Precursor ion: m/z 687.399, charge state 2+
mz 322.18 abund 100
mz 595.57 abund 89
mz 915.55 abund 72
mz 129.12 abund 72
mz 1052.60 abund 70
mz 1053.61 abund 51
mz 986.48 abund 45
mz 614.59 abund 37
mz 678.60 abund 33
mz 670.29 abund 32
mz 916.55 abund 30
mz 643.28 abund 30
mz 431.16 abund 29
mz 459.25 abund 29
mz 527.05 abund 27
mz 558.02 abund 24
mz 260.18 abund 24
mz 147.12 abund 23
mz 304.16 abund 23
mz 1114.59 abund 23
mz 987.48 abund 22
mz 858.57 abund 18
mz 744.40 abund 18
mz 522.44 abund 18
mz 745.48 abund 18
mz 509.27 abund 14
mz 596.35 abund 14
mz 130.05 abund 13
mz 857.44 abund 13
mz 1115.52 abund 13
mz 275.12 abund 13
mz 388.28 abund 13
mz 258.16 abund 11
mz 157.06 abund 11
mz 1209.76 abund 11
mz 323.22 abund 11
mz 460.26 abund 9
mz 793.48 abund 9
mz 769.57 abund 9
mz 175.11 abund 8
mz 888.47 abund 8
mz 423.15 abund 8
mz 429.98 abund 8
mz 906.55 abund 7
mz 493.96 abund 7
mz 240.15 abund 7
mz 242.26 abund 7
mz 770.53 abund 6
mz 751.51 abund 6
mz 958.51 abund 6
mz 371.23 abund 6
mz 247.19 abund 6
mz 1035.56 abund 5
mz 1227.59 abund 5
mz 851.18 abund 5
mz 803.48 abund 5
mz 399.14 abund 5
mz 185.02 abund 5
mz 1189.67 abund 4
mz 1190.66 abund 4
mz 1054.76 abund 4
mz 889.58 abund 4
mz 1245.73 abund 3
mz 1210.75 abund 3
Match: ALHHGIDLEKIK
Certainty: secure
Elemental formula: C62H104N18O17
Protein match: Aspartate--tRNA ligase, cytoplasmic (DARS1, P14868)
Protein positions: 442-453
Measured neutral mass: 1372.783 Da
Order not shown by the fragments: A1-L2
Labelled peaks:
147.12 → y1
260.18 → y2
388.28 → y3
745.48 → y6
858.57 → y7
429.98 → y7 2+
915.55 → y8
1052.60 → y9
527.05 → y9 2+
1189.67 → y10
595.57 → y10 2+
185.02 → b2
322.18 → b3
459.25 → b4
744.40 → b7
857.44 → b8
986.48 → b9
493.96 → b9 2+
1114.59 → b10
558.02 → b10 2+
1227.59 → b11
614.59 → b11 2+
129.12 → y1-H2O
242.26 → y2-H2O
371.23 → y3-NH3
1035.56 → y9-NH3
304.16 → b3-H2O
1209.76 → b11-H2O
157.06 → a2
431.16 → a4
958.51 → a9
678.60 → precursor-H2O 2+
460.26 → b4 13C
916.55 → y8 13C
987.48 → b9 13C
1053.61 → y9 13C
1115.52 → b10 13C

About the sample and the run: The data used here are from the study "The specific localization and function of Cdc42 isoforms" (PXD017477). The sample originates from Homo sapiens. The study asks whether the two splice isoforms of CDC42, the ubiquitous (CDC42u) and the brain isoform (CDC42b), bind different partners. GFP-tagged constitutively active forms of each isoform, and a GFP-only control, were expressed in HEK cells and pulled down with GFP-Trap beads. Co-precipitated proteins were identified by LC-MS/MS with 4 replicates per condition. GFP-Trap pull-down from transfected HEK cell lysates, on-bead trypsin/LysC digestion, C18 StageTip desalting; nanoLC C18 50 cm, 100 min gradient, Orbitrap Fusion with HCD and ion-trap MS/MS; Sequest HT/Proteome Discoverer search results (.msf). Experimental condition: strain: HEK; material: cell lysate; extract: GFP-Trap immunoprecipitation, on-bead trypsin/LysC digest; time: 2 days after transfection. Digested with trypsin. Measured on Orbitrap Fusion (HCD). MS2 resolution: low (0.5 m/z tolerance).